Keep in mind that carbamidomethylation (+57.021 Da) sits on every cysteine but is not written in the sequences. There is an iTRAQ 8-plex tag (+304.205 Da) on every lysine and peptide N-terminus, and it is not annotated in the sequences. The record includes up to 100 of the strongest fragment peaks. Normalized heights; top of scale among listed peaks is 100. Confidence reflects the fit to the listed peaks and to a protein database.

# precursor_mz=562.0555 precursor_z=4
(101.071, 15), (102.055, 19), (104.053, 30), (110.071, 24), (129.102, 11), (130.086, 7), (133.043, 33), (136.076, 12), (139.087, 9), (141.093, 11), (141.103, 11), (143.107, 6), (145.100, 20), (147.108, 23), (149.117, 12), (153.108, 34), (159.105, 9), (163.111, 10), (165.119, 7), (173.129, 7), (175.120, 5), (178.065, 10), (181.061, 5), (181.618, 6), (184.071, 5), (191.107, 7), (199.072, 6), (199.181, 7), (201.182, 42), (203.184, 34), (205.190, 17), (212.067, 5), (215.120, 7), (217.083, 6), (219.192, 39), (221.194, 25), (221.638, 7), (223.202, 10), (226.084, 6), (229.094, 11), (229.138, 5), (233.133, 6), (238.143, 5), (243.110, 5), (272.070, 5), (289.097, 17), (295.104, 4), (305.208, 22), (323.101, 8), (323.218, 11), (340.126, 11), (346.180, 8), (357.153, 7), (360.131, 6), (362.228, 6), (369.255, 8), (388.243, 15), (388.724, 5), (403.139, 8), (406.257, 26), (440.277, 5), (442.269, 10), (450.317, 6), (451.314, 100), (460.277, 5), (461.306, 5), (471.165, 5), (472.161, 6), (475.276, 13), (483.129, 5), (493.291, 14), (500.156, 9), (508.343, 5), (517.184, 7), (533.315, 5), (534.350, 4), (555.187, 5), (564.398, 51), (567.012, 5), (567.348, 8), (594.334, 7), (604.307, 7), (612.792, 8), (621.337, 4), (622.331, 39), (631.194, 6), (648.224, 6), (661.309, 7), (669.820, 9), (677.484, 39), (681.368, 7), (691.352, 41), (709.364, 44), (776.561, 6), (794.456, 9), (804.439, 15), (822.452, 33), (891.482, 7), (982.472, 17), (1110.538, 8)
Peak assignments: y1 +K = 451.314; y2 +L = 564.398; y3 +I = 677.484; y4 +V = 776.561; b1 +T = 406.257; b2 +S = 493.291; b3 +E = 622.331; b4 +S = 709.364; b5 +L = 822.452; b6 +C = 982.472; b7 +Q = 1110.538; b2-H2O = 475.276; b4-H2O = 691.352; b5-H2O = 804.439; a3 = 594.334; a4 = 681.368; a5 = 794.456; int(QNN) = 357.153; int(NNM) = 360.131; int(CQN) = 403.139; imm(Q) = 101.071; imm(E) = 102.055; imm(M) = 104.053; imm(C(cam)) = 133.043
Suggested sequence: TSESLCQNNMVILK
Posterior probability: 0.99
Elemental formula: C81[13C]14H165N25[15N]2O30S2 | Precursor error: -6.2 ppm | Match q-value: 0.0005 | Protein's organism: Capra hircus | Measured neutral mass: 2244.193 Da | Residues the ladder does not order: N8-M10

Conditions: Species sampled: Capra hircus. Conditions of this sample: strain: Anhui white goat; material: ovary; itraq mix: prepubertal and pubertal ovaries. Proteins were digested with trypsin. Tandem mass spectra were obtained on Q Exactive HF.